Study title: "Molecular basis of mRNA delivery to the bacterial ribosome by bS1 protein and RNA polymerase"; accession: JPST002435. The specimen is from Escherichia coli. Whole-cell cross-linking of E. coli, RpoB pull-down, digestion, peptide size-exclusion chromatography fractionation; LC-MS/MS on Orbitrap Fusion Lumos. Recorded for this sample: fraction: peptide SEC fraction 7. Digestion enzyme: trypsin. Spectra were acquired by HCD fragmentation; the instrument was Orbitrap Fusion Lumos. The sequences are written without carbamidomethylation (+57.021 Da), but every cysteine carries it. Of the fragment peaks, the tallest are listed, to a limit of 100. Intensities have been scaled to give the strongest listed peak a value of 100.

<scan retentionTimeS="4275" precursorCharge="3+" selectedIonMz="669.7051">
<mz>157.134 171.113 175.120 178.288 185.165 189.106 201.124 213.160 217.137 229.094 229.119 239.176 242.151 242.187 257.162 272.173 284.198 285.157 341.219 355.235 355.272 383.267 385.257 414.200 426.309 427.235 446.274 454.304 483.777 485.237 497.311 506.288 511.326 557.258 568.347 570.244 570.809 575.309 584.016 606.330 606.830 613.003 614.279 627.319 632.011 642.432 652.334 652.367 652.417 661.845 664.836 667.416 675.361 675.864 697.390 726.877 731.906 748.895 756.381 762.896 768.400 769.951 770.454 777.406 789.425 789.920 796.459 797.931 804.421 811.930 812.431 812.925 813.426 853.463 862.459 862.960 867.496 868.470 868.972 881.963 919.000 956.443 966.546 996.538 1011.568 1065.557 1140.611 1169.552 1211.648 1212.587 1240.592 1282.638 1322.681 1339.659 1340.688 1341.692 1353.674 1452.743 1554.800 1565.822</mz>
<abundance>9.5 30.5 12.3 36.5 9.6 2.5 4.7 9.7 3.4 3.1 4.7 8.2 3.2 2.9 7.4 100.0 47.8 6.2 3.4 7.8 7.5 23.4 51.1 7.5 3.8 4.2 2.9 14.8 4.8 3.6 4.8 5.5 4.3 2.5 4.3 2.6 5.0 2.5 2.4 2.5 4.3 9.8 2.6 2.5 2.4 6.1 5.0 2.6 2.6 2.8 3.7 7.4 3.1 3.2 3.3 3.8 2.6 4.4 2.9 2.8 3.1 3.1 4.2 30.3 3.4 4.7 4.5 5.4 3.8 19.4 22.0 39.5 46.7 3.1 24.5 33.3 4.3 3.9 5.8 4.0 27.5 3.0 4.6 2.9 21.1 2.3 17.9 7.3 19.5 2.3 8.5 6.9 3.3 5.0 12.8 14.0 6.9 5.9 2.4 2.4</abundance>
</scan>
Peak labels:
y9+ 1140.611
y9++ 570.809
y13++ 777.406
y15++ +AV 862.459
y15+++ 575.309
y16++ +I 919.000
y16+++ 613.003
b2+ +VA 171.113
b3+ +I 284.198
b4+ +A 355.235
b5+ +V 454.304
b9+ 867.496
b13+ 1341.692
y2-H2O+ 242.187
y13-H2O++ 768.400
y15-H2O++ 853.463
a5+ 426.309
internal DNAL 414.200
y15++ 13C 862.960
Best candidate: VAIAVDNALAYQ(-nh3)EIHRLK
Conf.: 0.20
Lower-ranked matches: VAIAVDNLAAYQ(-nh3)EIHRLK (prob. 0.05)
These differ by one swap of neighbours.